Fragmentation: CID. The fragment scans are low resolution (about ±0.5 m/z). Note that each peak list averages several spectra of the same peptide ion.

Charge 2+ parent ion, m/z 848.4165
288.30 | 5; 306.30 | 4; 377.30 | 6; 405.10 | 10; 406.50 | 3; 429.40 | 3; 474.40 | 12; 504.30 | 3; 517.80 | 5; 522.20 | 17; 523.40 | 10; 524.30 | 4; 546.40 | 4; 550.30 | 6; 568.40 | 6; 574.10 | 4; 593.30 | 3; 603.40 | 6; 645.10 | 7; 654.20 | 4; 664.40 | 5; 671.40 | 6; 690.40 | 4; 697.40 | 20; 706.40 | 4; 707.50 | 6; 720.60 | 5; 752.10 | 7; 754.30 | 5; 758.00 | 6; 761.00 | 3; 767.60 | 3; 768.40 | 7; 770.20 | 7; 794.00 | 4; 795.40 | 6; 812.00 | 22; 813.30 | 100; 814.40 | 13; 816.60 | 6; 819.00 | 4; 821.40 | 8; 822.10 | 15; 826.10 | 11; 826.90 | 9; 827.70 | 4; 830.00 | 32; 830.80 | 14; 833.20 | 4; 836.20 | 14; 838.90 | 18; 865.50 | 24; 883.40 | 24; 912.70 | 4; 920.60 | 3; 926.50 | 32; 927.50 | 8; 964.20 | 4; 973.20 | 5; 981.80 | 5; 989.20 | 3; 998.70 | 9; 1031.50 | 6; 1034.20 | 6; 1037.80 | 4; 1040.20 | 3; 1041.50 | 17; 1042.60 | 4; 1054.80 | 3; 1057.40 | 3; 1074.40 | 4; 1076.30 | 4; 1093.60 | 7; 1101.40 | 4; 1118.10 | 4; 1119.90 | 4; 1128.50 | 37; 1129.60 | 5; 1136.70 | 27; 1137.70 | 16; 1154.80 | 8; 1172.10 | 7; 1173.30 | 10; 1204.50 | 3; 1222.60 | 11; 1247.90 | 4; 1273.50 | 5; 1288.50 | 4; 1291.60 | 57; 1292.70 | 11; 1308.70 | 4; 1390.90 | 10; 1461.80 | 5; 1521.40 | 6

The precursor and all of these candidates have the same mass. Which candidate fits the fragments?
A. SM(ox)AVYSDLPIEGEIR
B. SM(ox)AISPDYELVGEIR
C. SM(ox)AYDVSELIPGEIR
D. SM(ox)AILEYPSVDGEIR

SM(ox)AVYSDLPIEGEIR, listed as A. b and y ions matched in the spectrum: 18 for A, 9 for B, 9 for C and 8 for D.

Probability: 99%
Peaks accounted for:
y2 288.30
y4 474.40
y5 603.40
y7 813.30
y8 926.50
y9 1041.50
y10 1128.50
y11 1291.60
y12 1390.90
y13 1461.80
b4 405.10
b5 568.40
b7 770.20
b8 883.40
b10 1093.60
b11 1222.60
y7-H2O 795.40
b5-H2O 550.30
b8-H2O 865.50
b11-H2O 1204.50
y7 M+1 814.40
y8 M+1 927.50
y9 M+1 1042.60
y10 M+1 1129.60
y11 M+1 1292.70